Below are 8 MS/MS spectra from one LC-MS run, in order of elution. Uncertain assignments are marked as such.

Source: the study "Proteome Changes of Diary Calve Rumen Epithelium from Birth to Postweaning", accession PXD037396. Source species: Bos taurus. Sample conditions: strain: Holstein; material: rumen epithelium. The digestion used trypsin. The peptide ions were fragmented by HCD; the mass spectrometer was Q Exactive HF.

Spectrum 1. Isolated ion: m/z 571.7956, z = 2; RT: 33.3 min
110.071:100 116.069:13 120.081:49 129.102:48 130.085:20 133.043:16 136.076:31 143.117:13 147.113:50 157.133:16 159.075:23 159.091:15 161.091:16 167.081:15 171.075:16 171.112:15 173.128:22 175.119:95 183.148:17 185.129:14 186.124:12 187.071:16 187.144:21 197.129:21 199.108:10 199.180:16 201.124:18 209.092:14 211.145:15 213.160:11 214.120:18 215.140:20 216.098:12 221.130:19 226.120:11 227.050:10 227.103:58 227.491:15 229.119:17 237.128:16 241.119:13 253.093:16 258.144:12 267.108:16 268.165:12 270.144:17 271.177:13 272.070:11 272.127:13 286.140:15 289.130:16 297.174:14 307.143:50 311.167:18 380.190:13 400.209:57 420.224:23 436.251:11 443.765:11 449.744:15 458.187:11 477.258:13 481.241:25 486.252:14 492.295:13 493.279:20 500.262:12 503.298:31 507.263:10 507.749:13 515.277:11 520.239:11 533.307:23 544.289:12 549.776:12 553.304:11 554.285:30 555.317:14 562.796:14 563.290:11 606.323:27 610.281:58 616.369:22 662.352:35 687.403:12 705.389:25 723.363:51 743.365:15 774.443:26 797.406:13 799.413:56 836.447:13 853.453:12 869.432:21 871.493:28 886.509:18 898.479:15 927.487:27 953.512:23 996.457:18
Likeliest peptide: STTFVVSC(cam)LK isolated at M+1 [80%]; alternatively anything else [20%]
Peak labels: 120.08 -> imm. F, 129.10 -> y1-H2O, 130.09 -> y1-NH3, 133.04 -> imm. C(cam), 147.11 -> y1, 161.09 -> a2, 171.08 -> b2-H2O, 272.13 -> b3-H2O, 420.22 -> y3, 477.26 -> y8(2+), 507.26 -> y4, 562.80 -> parent-NH3(2+), 606.32 -> y5, 705.39 -> y6, 953.51 -> y8

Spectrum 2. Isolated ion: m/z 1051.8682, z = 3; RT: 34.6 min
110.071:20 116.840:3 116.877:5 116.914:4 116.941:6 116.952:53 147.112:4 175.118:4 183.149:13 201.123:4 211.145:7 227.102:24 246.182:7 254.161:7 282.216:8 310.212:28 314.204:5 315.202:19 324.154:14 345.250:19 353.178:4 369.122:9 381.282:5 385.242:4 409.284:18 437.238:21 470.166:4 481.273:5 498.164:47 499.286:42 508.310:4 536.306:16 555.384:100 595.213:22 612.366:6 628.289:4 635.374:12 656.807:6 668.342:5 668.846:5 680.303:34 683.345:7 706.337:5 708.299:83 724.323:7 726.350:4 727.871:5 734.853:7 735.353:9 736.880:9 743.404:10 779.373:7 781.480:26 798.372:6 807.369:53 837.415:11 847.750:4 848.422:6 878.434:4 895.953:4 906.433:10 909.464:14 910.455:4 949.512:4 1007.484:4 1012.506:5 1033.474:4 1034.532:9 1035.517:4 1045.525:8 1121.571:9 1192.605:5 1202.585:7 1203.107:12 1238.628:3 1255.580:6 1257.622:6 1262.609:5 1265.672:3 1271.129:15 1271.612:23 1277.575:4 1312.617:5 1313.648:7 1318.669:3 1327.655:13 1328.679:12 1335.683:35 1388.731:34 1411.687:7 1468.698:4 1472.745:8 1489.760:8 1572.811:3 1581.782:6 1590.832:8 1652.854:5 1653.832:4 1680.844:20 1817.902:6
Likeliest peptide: RPSLNDDTLNEGVGLVHPSTTAEHIPSPAK isolated at M+1 [98%]
Protein's organism: Bos taurus
Peak labels: 110.07 -> imm. H, 147.11 -> y1, 201.12 -> y2-NH3, 254.16 -> b2, 315.20 -> y3, 353.18 -> internal PSPA, 481.27 -> y5-H2O, 499.29 -> y5, 612.37 -> y6, 628.29 -> b11(2+), 656.81 -> b12(2+), 668.34 -> y13(2+), 668.85 -> y13(2+) M+1, 683.35 -> b6, 706.34 -> b13(2+), 726.35 -> b14-NH3(2+), 727.87 -> y14-H2O(2+), 734.85 -> b14(2+), 735.35 -> b14(2+) M+1, 736.88 -> y14(2+), 798.37 -> b7, 909.46 -> b17(2+), 949.51 -> y9, 1012.51 -> b9, 1045.53 -> parent-H2O(3+), 1202.59 -> b23(2+), 1238.63 -> y12, 1255.58 -> b11, 1262.61 -> b24-NH3(2+), 1271.13 -> b24(2+), 1312.62 -> b12, 1318.67 -> y13-NH3, 1327.66 -> b25(2+), 1335.68 -> y13, 1411.69 -> b13, 1468.70 -> b14, 1472.75 -> y14, 1489.76 -> y29-H2O(2+), 1581.78 -> b15, 1652.85 -> a16, 1680.84 -> b16, 1817.90 -> b17

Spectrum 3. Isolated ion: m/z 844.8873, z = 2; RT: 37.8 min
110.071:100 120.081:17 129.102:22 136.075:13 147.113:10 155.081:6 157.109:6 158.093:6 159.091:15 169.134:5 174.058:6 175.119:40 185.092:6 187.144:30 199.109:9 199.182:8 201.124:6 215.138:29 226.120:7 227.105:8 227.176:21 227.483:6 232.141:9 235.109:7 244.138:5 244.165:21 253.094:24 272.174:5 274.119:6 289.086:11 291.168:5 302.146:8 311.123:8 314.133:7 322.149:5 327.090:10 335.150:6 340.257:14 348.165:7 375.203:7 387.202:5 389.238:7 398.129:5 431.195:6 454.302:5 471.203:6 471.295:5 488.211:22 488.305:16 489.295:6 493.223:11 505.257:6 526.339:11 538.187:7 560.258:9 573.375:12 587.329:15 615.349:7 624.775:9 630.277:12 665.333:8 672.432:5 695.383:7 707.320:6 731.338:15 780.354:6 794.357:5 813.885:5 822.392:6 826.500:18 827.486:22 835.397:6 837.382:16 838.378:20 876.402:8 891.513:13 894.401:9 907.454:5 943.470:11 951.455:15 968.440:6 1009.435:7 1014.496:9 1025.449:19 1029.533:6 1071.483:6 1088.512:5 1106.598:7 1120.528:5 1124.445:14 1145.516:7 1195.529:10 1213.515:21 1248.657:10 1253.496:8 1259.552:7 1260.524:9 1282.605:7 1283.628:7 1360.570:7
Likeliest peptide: TILTSM(ox)GMGDAFSQGR isolated at M+1 [99%]
Peak labels: 120.08 -> imm. F, 157.11 -> y1-H2O, 158.09 -> y1-NH3, 175.12 -> y1, 187.14 -> a2, 215.14 -> b2, 232.14 -> y2, 665.33 -> y6, 780.35 -> y7, 835.40 -> parent-H2O(2+), 837.38 -> y8, 838.38 -> y8 M+1, 968.44 -> y9, 1025.45 -> y10, 1360.57 -> y13

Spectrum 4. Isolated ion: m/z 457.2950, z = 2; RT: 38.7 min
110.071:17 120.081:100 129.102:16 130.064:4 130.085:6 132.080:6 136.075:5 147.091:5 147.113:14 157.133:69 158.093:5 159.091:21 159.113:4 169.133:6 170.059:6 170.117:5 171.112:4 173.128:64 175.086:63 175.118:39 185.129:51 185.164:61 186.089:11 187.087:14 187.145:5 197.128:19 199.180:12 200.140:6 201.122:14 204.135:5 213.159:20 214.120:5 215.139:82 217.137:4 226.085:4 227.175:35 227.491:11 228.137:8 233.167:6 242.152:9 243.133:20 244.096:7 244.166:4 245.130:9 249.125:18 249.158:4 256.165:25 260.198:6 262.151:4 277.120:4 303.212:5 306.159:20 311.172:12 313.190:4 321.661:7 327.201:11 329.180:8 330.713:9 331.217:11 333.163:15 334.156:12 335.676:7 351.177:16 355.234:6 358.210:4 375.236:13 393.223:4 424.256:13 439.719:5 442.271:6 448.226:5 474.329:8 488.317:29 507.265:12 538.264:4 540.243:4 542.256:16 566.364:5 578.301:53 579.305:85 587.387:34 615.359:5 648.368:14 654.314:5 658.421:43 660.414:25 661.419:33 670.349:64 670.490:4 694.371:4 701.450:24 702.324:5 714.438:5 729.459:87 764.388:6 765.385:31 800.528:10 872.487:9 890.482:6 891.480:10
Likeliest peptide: ALAAVLLSR [99%]
Protein's organism: Bos taurus
Peak labels: 157.13 -> a2, 158.09 -> y1-NH3, 175.12 -> y1, 185.13 -> b2, 242.15 -> internal AAV, 256.17 -> b3, 262.15 -> y2, 327.20 -> b4, 355.23 -> internal LAAV, 358.21 -> y3-NH3, 375.24 -> y3, 488.32 -> y4, 587.39 -> y5, 658.42 -> y6, 729.46 -> y7

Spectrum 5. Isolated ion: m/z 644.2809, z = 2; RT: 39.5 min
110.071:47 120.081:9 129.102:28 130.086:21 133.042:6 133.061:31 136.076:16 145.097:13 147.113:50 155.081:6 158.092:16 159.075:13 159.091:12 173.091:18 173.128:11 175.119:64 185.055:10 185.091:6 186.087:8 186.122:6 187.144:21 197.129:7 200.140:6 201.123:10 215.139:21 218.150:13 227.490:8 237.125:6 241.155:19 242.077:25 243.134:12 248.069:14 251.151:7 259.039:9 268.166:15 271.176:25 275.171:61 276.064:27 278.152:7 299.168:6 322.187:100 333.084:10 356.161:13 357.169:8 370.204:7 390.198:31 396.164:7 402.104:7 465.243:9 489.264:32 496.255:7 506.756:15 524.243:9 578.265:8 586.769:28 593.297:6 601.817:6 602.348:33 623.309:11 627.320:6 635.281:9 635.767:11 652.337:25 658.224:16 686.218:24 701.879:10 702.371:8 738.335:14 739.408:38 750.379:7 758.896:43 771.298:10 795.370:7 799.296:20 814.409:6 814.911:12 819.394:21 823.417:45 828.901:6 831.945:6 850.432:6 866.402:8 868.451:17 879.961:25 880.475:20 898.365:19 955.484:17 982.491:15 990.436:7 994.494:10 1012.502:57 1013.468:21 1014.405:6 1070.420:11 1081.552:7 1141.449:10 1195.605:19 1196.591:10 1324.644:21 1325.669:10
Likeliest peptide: DC(cam)GSEHLVDGAK [99%]
Cleavage: one end was not made by the enzyme
Peak labels: 110.07 -> imm. H, 129.10 -> y1-H2O, 130.09 -> y1-NH3, 133.04 -> imm. C(cam), 147.11 -> y1, 200.14 -> y2-H2O, 201.12 -> y2-NH3, 218.15 -> y2, 248.07 -> a2, 275.17 -> y3, 276.06 -> b2, 333.08 -> b3, 370.20 -> y7(2+), 390.20 -> y4, 402.10 -> b4-H2O, 465.24 -> internal HLVD, 489.26 -> y5, 506.76 -> y10(2+), 578.27 -> y11-NH3(2+), 586.77 -> y11(2+), 602.35 -> y6, 635.28 -> parent-H2O(2+), 635.77 -> parent-NH3(2+), 658.22 -> a6, 686.22 -> b6, 739.41 -> y7, 799.30 -> b7, 850.43 -> y8-H2O, 868.45 -> y8, 898.37 -> b8, 955.48 -> y9, 994.49 -> y10-H2O, 1012.50 -> y10, 1070.42 -> b10, 1141.45 -> b11

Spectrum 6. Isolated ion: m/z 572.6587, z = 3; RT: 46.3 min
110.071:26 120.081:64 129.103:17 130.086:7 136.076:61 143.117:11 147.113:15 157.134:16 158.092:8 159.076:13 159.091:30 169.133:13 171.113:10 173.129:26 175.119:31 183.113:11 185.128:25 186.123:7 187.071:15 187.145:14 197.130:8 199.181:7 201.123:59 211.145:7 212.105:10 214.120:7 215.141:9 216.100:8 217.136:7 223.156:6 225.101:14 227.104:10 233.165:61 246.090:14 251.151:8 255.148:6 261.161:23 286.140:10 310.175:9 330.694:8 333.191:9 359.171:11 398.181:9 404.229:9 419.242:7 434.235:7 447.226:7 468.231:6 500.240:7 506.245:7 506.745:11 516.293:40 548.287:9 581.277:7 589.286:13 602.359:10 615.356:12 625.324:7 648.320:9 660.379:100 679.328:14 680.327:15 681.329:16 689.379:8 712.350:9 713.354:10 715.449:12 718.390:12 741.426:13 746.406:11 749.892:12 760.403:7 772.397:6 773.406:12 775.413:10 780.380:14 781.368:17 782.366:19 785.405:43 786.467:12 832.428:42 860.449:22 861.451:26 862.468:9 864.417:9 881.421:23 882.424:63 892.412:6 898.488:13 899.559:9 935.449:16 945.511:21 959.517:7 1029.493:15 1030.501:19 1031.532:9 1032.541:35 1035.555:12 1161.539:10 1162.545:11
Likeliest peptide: TIVSRQGITAWVAWK [65%]; alternatively anything else [35%]
Peak labels: 129.10 -> y1-H2O, 130.09 -> y1-NH3, 147.11 -> y1, 159.09 -> imm. W, 187.15 -> a2, 197.13 -> b2-H2O, 215.14 -> b2, 333.19 -> y2, 404.23 -> y3, 516.29 -> y9(2+), 689.38 -> y5, 760.40 -> y6, 861.45 -> y7

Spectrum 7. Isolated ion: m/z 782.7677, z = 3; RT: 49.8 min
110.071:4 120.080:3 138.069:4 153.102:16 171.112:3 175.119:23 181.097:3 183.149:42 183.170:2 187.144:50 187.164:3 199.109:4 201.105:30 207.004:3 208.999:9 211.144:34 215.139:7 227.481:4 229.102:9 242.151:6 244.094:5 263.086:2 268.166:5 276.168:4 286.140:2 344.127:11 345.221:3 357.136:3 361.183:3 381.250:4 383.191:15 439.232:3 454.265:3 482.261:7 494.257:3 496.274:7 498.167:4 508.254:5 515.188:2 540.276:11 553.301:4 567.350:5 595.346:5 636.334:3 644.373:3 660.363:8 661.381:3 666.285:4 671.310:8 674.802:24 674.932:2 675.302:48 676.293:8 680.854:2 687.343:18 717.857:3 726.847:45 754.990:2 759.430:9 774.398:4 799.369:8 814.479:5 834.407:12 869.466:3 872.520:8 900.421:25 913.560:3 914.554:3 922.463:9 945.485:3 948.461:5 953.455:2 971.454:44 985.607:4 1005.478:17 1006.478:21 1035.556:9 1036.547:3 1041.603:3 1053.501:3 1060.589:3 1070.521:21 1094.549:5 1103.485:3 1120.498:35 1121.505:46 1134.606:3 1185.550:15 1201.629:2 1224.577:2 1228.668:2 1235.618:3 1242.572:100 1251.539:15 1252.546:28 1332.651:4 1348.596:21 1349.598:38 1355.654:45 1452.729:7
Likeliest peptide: HPKPEVLGTSADGALLVSLDGLR isolated at M+1 [45%]; alternatively anything else [55%]
Peak labels: 110.07 -> imm. H, 175.12 -> y1, 345.22 -> y3, 636.33 -> b13-H2O(2+), 660.36 -> y6, 680.85 -> b14(2+), 759.43 -> y7, 872.52 -> y8, 985.61 -> y9, 1228.67 -> y12

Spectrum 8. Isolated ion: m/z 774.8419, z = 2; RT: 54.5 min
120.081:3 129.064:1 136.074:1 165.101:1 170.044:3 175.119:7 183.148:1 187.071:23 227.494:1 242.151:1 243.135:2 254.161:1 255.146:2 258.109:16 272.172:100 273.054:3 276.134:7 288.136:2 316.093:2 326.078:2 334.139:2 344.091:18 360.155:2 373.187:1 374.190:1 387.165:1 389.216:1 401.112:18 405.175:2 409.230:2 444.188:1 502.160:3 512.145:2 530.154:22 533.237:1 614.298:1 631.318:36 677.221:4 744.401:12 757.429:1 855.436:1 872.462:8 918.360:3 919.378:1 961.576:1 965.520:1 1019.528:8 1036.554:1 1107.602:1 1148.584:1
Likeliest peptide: C(pyrocam)EAGEFQLPFDPR [75%]; alternatively anything else [25%]
Peak labels: 120.08 -> imm. F, 129.06 -> internal AG, 175.12 -> y1, 187.07 -> internal GE, 242.15 -> internal QL, 254.16 -> y2-H2O, 255.15 -> y2-NH3, 258.11 -> internal EAG, 272.17 -> y2, 273.05 -> b2, 276.13 -> internal FQ, 316.09 -> a3, 326.08 -> b3-H2O, 334.14 -> internal GEF, 344.09 -> b3, 360.16 -> internal PFD, 387.17 -> internal EFQ-H2O, 389.22 -> internal FQL, 401.11 -> b4, 405.18 -> internal EFQ, 502.16 -> a5, 512.15 -> b5-H2O, 530.15 -> b5, 614.30 -> y5-NH3, 631.32 -> y5, 677.22 -> b6, 744.40 -> y6, 855.44 -> y7-NH3, 872.46 -> y7, 918.36 -> b8, 1019.53 -> y8, 1148.58 -> y9